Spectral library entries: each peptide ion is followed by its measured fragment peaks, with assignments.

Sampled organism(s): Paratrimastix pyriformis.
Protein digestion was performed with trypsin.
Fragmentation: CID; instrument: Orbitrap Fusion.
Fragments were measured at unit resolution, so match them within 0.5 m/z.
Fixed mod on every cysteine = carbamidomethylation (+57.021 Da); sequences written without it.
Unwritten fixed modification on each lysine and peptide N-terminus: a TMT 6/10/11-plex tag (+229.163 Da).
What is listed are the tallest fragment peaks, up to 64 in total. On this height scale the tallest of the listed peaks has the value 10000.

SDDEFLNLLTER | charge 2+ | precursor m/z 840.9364
317.26 = 438 "b1"
388.17 = 351 "y3-NH3"
405.22 = 357 "y3"
427.14 = 366
432.18 = 3164 "b2"
469.31 = 4001
475.19 = 531
498.25 = 380
501.26 = 567 "y4-NH3"
518.30 = 549 "y4"
529.38 = 396 "b3-H2O"
547.21 = 10000 "b3"
582.20 = 1226
631.49 = 638 "y5"
648.33 = 510 "a4"
675.08 = 1384
676.23 = 2260 "b4"
732.46 = 690
745.50 = 932 "y6"
750.01 = 2018
771.29 = 450
780.24 = 3000
798.92 = 1146
818.95 = 2039
820.00 = 513
823.31 = 4170 "b5"
829.31 = 8276
830.68 = 350
832.04 = 5933 "precursor-H2O 2+"
833.39 = 394
858.50 = 841 "y7"
867.44 = 1360
908.75 = 378
936.48 = 2113 "b6"
947.23 = 480
1003.87 = 1719
1005.66 = 2812 "y8"
1039.33 = 1189
1040.49 = 446
1050.63 = 3608 "b7"
1116.68 = 673 "y9-H2O"
1119.47 = 2388
1134.71 = 9927 "y9"
1135.90 = 1445 "y9 iso1"
1163.68 = 2712 "b8"
1164.45 = 378
1170.12 = 358
1231.78 = 488 "y10-H2O"
1249.76 = 4399 "y10"
1250.70 = 469 "y10 iso1"
1276.95 = 2375 "b9"
1359.83 = 569 "b10-H2O"
1364.88 = 757 "y11"
1451.97 = 1262
1488.89 = 635 "b11-H2O"
1506.85 = 1840 "b11"
1508.77 = 530
1522.82 = 774
1523.87 = 862
1524.81 = 1864
1525.83 = 3235
1526.80 = 1819
1566.75 = 768
1567.69 = 1065
Est. probability: 99%

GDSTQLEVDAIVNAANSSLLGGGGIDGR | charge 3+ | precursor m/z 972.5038
347.13 = 2267 "y3"
481.16 = 1344
517.10 = 920
530.30 = 1456
572.35 = 861 "b4-H2O"
574.22 = 1898 "y6"
623.30 = 2622
631.32 = 3660 "y7"
632.20 = 1848 "y7 iso1"
670.25 = 848
679.65 = 1462
680.30 = 869
688.35 = 10000 "y8"
689.35 = 4382 "y8 iso1"
729.72 = 2637
771.27 = 1025
801.36 = 3713 "y9"
802.26 = 1011 "y9 iso1"
822.05 = 7148 "b14 2+"
822.94 = 2656
829.98 = 905
831.30 = 947
849.30 = 1237
857.47 = 2091 "b15 2+"
858.52 = 825
914.56 = 2030 "y10"
915.42 = 1439 "y10 iso1"
955.60 = 1813
957.91 = 2515 "b17 2+"
958.63 = 4629
960.52 = 2778 "b7"
961.41 = 3479
1001.60 = 1530 "y11"
1002.49 = 1343
1026.06 = 824
1040.25 = 1033
1048.96 = 2659
1049.65 = 6074
1059.66 = 1576 "b8"
1088.61 = 2292 "y12"
1089.59 = 1233 "y12 iso1"
1106.04 = 1647
1114.96 = 6260 "b20 2+"
1116.66 = 908
1134.51 = 855
1143.30 = 1904 "b21 2+"
1144.02 = 879
1172.15 = 1229
1174.83 = 1323
1202.68 = 2170 "y13"
1229.27 = 852
1245.87 = 1423
1273.74 = 1281 "y14"
1277.36 = 950
1285.55 = 2096
1343.49 = 2020
1358.82 = 3628 "b11"
1359.80 = 2937 "b11 iso1"
1363.79 = 1262
1441.78 = 876
1457.71 = 2417 "b12"
1458.75 = 2959 "y16"
1459.70 = 1039 "y16 iso1"
1643.98 = 907
Est. probability: 99%

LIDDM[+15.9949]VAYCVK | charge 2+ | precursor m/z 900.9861
343.21 = 185
376.36 = 387 "y1"
456.30 = 130
475.21 = 122
571.36 = 700 "b3"
635.32 = 331 "y3"
686.33 = 708 "b4"
687.51 = 219 "b4 iso1"
745.53 = 101
769.32 = 118
798.45 = 132
807.17 = 102
810.52 = 193
812.61 = 109
814.51 = 107
824.95 = 126
833.36 = 159
835.00 = 108
841.35 = 118
843.64 = 130
857.85 = 124
859.82 = 177
860.56 = 127
861.53 = 102
868.42 = 297
869.04 = 10000 "y5"
870.21 = 713 "y5 iso1"
872.85 = 121
873.85 = 214
879.91 = 177
886.03 = 121
892.11 = 612 "precursor-H2O 2+"
968.48 = 194
976.10 = 130
985.22 = 179
1051.63 = 388
1053.50 = 101
1115.59 = 258 "y7"
1166.62 = 413 "b8"
1230.70 = 385 "y8"
1272.14 = 200
1326.83 = 110
1345.75 = 236 "y9"
1394.82 = 144
1425.74 = 213 "b10"
1458.86 = 110
1644.02 = 117
1645.08 = 121
1645.84 = 114
Est. probability: 99%

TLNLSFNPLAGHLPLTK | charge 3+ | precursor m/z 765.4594
308.23 = 242
376.37 = 301 "y1"
379.31 = 169
444.54 = 257 "b2"
469.32 = 148
477.40 = 509 "y2"
497.97 = 217 "y7 2+"
510.27 = 208
533.53 = 155
558.58 = 541 "b3"
559.43 = 384
589.30 = 179
590.46 = 288 "y3"
592.72 = 167
607.05 = 280
615.50 = 161
638.74 = 732 "y10 2+"
651.12 = 294 "b10 2+"
669.29 = 212
670.38 = 166
671.37 = 398 "b4"
686.62 = 577
687.43 = 10000 "y4"
688.55 = 4148 "y4 iso1"
710.51 = 735
725.71 = 175
734.16 = 3650
738.99 = 240 "b12-H2O 2+"
740.53 = 202 "b5-H2O"
748.18 = 5571 "b12 2+"
749.37 = 271
750.63 = 148
753.71 = 202
756.84 = 191
758.37 = 230 "b5"
790.73 = 1592
795.83 = 386
800.53 = 1346 "y5"
801.69 = 681 "y5 iso1"
804.82 = 8271 "b13 2+"
877.33 = 154
905.53 = 195
906.64 = 154
909.65 = 180
937.59 = 229 "y6"
938.48 = 175 "y6 iso1"
951.64 = 167
960.27 = 177
994.64 = 575 "y7"
995.64 = 239 "y7 iso1"
1012.54 = 270
1019.63 = 1287 "b7"
1020.88 = 1259
1065.69 = 288 "y8"
1066.83 = 226 "y8 iso1"
1070.58 = 396
1071.38 = 168
1229.78 = 292 "b9"
1230.77 = 328
1300.85 = 619 "b10"
1302.00 = 805
1357.88 = 792 "b11"
1358.83 = 901
1359.94 = 256
Est. probability: 99%